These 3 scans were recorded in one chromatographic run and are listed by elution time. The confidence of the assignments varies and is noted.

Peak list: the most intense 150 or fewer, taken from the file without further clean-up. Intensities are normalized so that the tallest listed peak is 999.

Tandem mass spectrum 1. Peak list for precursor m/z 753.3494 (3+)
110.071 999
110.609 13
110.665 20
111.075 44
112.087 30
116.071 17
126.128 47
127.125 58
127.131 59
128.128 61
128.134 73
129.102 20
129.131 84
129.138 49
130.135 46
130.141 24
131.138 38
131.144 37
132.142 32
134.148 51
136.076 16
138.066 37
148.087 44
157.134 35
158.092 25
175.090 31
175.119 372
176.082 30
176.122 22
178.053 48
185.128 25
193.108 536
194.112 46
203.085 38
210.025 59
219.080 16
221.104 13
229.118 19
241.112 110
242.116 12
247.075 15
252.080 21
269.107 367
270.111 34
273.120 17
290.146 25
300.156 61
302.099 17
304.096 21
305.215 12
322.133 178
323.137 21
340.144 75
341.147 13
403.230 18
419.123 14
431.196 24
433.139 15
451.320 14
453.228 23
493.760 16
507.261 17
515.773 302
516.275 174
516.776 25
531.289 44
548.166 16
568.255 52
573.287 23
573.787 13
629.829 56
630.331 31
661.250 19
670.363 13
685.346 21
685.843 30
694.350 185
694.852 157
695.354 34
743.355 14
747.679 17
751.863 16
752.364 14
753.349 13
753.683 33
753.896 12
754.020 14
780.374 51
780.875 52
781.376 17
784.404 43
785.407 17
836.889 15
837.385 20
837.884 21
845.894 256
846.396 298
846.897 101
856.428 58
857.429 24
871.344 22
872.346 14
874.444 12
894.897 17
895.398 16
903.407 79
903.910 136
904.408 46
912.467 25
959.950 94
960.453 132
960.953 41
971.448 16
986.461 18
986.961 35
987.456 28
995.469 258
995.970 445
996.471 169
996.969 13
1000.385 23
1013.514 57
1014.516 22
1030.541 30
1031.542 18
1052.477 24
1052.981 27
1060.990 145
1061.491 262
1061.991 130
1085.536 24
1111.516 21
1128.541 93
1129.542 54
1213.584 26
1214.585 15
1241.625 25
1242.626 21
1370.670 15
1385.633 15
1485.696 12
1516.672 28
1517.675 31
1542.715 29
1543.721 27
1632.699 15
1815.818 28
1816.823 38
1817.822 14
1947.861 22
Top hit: HMALDMGN[Deamidated]EIDTQNRQIDR, firm, 98%
Assigned peaks:
110.071  imm(H)
995.970  y17^2+i
175.119  y1
269.107  b2
515.773  y8^2
846.396  y14^2+i
1061.491  y18^2+i
995.469  y17^2
845.894  y14^2
694.350  y11^2
322.133  b3-H2O
516.275  y8^2+i
996.471  y17^2+2i
694.852  y11^2+i
1060.990  y18^2
903.910  y15^2+i
960.453  y16^2+i
1061.991  y18^2+2i
241.112  a2
846.897  y14^2+2i
959.950  y16^2
1128.541  y9-NH3
903.407  y15^2
340.144  b3
300.156  int. ALD
1013.514  y8-NH3
629.829  y10^2
1129.542  y9-NH3+i
568.255  b5
780.875  y13^2+i
780.374  y13^2
904.408  y15^2+2i
531.289  y4
111.075  imm(H)+i
784.404  y6-NH3
960.953  y16^2+2i
203.085  int. MA
157.134  int. AL-CO
986.961  y17-NH3^2
270.111  b2+i
695.354  y11^2+2i
753.683  precursor^3+i
630.331  y10^2+i
175.090  int. MA-CO
685.843  y11-NH3^2
1030.541  y8
112.087  imm(R-NH3)
1542.715  y13-NH3
987.456  y17-NH3^2+i
1543.721  y13-NH3+i
1052.981  y18-NH3^2+i
290.146  y2
912.467  y7-NH3
1241.625  y10-NH3
158.092  y1-NH3
185.128  int. AL
516.776  y8^2+2i
1052.477  y18-NH3^2
431.196  int. MALD
573.287  y9^2
1000.385  b9
453.228  b4
871.344  b8
176.122  y1+i
1014.516  y8-NH3+i
323.137  b3-H2O+i
304.096  int. DMG
1242.626  y10-NH3+i
685.346  y11-H2O^2
837.884  y14-NH3^2+i
837.385  y14-NH3^2
229.118  int. LD
1031.542  y8+i
403.230  y3
986.461  y17-H2O^2
302.099  int. GN[Deamidated]E
781.376  y13^2+2i
894.897  y15-NH3^2
273.120  y2-NH3
747.679  precursor-NH3^3
507.261  y8-NH3^2
785.407  y6-NH3+i
219.080  int. DM-CO
895.398  y15-NH3^2+i
836.889  y14-H2O^2
1370.670  y11-NH3
247.075  int. DM
433.139  int. MGN[Deamidated]E
754.020  precursor^3+2i
743.355  y12-NH3^2
419.123  int. DMGN[Deamidated]
872.346  b8+i
996.969  y17^2+3i
753.349  precursor^3
670.363  y5-NH3
341.147  b3+i
573.787  y9^2+i
1485.696  y12-NH3
242.116  a2+i

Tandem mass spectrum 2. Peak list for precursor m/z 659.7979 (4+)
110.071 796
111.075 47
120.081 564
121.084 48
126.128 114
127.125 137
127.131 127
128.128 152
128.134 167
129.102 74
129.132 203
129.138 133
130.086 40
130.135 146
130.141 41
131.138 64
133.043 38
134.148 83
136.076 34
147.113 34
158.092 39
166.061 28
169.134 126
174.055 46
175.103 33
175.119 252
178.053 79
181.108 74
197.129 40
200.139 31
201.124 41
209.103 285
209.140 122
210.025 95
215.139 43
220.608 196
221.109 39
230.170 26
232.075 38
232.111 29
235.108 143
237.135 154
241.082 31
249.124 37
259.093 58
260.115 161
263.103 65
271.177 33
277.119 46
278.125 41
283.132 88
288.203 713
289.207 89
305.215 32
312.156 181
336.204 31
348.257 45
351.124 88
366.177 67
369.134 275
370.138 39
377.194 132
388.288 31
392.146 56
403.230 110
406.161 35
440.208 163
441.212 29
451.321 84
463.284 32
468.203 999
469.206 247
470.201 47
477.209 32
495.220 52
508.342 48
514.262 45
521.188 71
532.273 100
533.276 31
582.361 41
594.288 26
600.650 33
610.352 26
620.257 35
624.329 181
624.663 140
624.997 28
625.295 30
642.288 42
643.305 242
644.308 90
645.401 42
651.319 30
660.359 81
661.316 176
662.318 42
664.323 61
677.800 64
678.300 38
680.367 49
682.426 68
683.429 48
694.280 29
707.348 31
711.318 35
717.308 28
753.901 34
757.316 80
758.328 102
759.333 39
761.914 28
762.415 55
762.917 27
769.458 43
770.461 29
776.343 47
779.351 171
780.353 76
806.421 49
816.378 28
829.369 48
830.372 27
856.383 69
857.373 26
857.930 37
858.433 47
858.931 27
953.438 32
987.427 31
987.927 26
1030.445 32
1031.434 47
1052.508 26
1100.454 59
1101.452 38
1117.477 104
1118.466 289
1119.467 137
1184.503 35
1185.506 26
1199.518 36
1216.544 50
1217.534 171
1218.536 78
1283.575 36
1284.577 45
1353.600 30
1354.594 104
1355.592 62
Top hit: HAC[Carbamidomethyl]VPVDFEEVHVSSNADE[Dehydrated]EDIR, fair, 70%; alternatively HAC[Carbamidomethyl]VPVDFEEVHVSSNADEE[Dehydrated]DIR, speculative, 10%; alternatively HAC[Carbamidomethyl]VPVDFEEVHVSSNAD[Dehydrated]EEDIR, speculative, 10%
The doubt is over which residue is modified.
Assigned peaks under the best match:
468.203  b4
110.071  imm(H)
288.203  y2
120.081  imm(F)
209.103  b2
369.134  b3
175.119  y1
469.206  b4+i
643.305  y5
312.156  int. PVD
779.351  b7
440.208  a4
237.135  int. VH
235.108  int. DF-CO
169.134  int. VP-CO
209.140  int. VH-CO
403.230  y3
1117.477  y10
758.328  y6
532.273  y4
644.308  y5+i
289.207  y2+i
351.124  b3-H2O
283.132  b5^2
780.353  b7+i
181.108  a2
521.188  int. DFEE
366.177  int. EVH
263.103  int. DF
664.323  b6
1100.454  y10-NH3
259.093  int. EE
392.146  int. DFE
495.220  int. EEVH
1216.544  y11
121.084  imm(F)+i
829.369  y7
111.075  imm(H)+i
277.119  int. FE
514.262  y4-H2O
1284.577  b11+i
642.288  b11^2
197.129  int. VP
370.138  b3+i
158.092  y1-NH3
759.333  y6+i
133.043  imm(C(cam))
232.075  int. AC[Carbamidomethyl]
1101.452  y10-NH3+i
249.124  int. FE-CO
1199.518  y11-NH3
1283.575  b11
1184.503  b10
406.161  int. FEE
271.177  y2-NH3
1030.445  y9
336.204  int. VHV
533.276  y4+i
241.082  int. E[Dehydrated]E
1353.600  y12
625.295  y5-H2O
441.212  a4+i
717.308  int. PVDFEE
830.372  y7+i
1185.506  b10+i

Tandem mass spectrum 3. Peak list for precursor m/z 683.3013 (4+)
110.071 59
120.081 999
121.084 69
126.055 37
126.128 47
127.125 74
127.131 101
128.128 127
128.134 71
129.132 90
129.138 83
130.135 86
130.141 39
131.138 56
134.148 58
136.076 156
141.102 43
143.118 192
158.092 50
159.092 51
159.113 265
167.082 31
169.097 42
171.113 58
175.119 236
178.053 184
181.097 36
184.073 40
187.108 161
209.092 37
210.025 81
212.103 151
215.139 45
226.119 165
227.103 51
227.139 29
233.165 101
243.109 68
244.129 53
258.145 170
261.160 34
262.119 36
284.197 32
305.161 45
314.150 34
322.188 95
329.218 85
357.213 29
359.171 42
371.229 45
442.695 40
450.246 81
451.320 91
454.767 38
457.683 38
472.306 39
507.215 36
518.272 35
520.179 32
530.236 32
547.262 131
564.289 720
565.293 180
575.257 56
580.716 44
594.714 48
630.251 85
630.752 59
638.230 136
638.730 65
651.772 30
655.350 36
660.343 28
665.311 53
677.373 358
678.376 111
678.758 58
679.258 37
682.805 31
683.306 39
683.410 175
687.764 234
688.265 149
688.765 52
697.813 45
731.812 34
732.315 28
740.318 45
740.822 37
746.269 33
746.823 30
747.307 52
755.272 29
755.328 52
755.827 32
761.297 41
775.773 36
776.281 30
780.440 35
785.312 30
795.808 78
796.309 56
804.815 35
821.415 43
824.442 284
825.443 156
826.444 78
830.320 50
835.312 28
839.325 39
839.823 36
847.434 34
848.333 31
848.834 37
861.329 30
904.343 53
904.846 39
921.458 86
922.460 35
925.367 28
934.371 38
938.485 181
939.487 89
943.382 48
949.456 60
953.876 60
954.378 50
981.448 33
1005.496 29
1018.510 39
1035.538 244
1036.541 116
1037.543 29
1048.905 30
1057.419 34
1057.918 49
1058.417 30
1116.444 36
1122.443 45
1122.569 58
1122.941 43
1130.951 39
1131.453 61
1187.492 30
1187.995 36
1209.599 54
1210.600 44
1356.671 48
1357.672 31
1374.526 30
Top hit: VSGILFNDEMDDFSSPNFINQFR, carrying a calcium ion in place of two protons (+37.947 Da) at an undetermined site, good, 90%
Assigned peaks:
120.081  imm(F)
564.289  y4
677.373  y5
824.442  y6
159.113  a2
1035.538  y8
175.119  y1
143.118  int. GI-CO
938.485  y7
565.293  y4+i
258.145  int. SGI
226.119  b3-H2O
187.108  b2
825.443  y6+i
212.103  int. PN
547.262  y4-NH3
1036.541  y8+i
678.376  y5+i
233.165  int. LF-CO
322.188  y2
939.487  y7+i
921.458  y7-NH3
329.218  a4
450.246  y3
826.444  y6+2i
121.084  imm(F)+i
243.109  int. NQ
1131.453  y18^2+i
1122.569  y9
171.113  int. GI
1209.599  y10
244.129  b3
158.092  y1-NH3
1057.918  y17^2+i
1356.671  y11
305.161  y2-NH3
371.229  int. SGIL
1122.443  y18-NH3^2
1210.600  y10+i
1122.941  y18-NH3^2+i
359.171  int. PNF
169.097  b2-H2O
1130.951  y18^2
1018.510  y8-NH3
1187.995  y19^2+i
262.119  int. FN
518.272  y8^2
922.460  y7-NH3+i
261.160  int. LF
1057.419  y17^2
284.197  int. GIL
1357.672  y11+i
1187.492  y19^2
1058.417  y17^2+2i
1374.526  b12
1048.905  y17-NH3^2
1037.543  y8+2i
357.213  b4
660.343  y5-NH3

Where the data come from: The study's record names Acyrthosiphon pisum and Mus musculus. Sample details: material: tissue membrane protein fraction (pooled TMT mix of six tissues); tmt channels: kidney, heart, brain, liver, brown adipose tissue, white adipose tissue (2 replicates each), tissue mixture; extract: SDC-ACE enriched de-palmitoylated peptides; method: TMTpro labelling, high pH RP fractionation, Orbitrap Exploris 480, HCD; fraction: high pH fraction 03. enzyme=trypsin. Peptides were fragmented with HCD.